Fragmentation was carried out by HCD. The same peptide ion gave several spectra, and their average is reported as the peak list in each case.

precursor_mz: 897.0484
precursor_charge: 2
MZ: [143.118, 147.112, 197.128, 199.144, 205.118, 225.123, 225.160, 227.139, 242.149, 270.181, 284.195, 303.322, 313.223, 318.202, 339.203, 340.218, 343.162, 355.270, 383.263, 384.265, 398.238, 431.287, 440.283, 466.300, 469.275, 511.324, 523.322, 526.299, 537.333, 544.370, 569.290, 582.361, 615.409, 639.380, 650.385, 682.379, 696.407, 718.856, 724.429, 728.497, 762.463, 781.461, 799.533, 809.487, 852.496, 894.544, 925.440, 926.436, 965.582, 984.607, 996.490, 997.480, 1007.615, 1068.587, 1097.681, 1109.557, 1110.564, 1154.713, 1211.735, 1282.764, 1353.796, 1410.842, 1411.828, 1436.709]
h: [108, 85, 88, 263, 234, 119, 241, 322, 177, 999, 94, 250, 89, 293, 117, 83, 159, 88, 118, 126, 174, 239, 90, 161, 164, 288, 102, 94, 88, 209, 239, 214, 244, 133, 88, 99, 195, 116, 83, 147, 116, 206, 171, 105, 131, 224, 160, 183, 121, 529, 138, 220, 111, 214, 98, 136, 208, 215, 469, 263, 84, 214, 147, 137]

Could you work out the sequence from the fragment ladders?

The uncharged mass of the precursor at m/z 897.0484 (2+) is 1792.082 Da.

y ladder, starting at 19.018 for water plus a proton, read from the C-terminus:
y? 205.118: +186.100 = a gap consistent with S + V
y? 318.202: +113.084 = L/I
y? 431.287: +113.085 = L/I
y? 544.370: +113.083 = L/I
y? 615.409: +71.039 = A
y? 728.497: +113.088 = L/I
y? 799.533: +71.036 = A
y? 984.607: +185.074 = a gap consistent with A + N, or G + Q
y? 1097.681: +113.074 = L/I
y? 1154.713: +57.032 = G
y? 1211.735: +57.022 = G
y? 1282.764: +71.029 = A
y? 1353.796: +71.032 = A
From the last y ion up to MH+: 439.29 = an unread stretch

Stepping through the b ions from the N-terminus, beginning from a proton (1.007):
b? 270.181: +269.174 = a gap consistent with L/I + R
b? 383.263: +113.082 = L/I
b? 440.283: +57.020 = G
b? 511.324: +71.041 = A
b? 582.361: +71.037 = A
b? 639.380: +57.019 = G
b? 696.407: +57.027 = G
b? 809.487: +113.080 = L/I

What the steps support is [gap 269.174]LGAAGGL[gap 185.074]ALALLL[gap 186.100]; they leave the rest open. Each L may be isoleucine.

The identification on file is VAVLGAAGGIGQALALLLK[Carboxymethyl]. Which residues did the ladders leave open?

269.174 = VAV (calculated 269.174)
185.074 = GQ (calculated 185.080)
186.100 = K[Carboxymethyl] (calculated 186.100)
Whole peptide: calculated 1792.082 Da, measured 1792.082.

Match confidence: 0.99
Ion assignments: b3 = 270.181; y9 = 984.607; y12 = 1211.735; y2 = 318.202; b6 = 511.324; y13 = 1282.764; y5 = 615.409; y3 = 431.287; y1 = 205.118; y11 = 1154.713; b7 = 582.361; y15 = 1410.842; y4 = 544.370; b9 = 696.407; int. LGA = 242.149; y7 = 799.533; y15 isotope = 1411.828; y6 = 728.497; b8 = 639.380; b4 = 383.263; y16²⁺ = 762.463; a2 = 143.118; b10 = 809.487; y10 = 1097.681; int. AVL = 284.195; b5 = 440.283; a4 = 355.270; y14 = 1353.796